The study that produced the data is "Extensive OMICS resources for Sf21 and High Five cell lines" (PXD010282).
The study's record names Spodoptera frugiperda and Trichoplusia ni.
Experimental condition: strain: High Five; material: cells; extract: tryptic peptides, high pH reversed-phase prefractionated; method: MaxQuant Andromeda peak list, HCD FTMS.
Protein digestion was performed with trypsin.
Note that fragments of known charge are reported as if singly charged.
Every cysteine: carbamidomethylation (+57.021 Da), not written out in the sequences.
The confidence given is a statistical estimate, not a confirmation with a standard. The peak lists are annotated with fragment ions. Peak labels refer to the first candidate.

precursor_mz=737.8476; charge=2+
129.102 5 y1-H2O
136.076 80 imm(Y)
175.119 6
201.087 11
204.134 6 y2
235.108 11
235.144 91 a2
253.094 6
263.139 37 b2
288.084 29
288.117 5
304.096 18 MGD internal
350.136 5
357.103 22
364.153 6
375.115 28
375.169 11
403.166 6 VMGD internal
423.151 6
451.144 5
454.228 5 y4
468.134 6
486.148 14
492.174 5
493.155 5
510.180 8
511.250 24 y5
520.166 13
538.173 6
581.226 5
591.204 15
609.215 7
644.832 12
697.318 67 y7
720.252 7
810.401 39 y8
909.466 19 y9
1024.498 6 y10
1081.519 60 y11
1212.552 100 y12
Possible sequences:
* YVMGDVLGEGSYGK (firm)
Mods: none | Chemical formula: C65H99N15O22S | Monoisotopic mass: 1473.6810 Da | Matched intensity: 69% | Bond coverage: 9 of 13 | Neutral mass: 1473.681 Da | Stretches of unproven order: Y1-V2, G8-E9, S11-Y12, G13-K14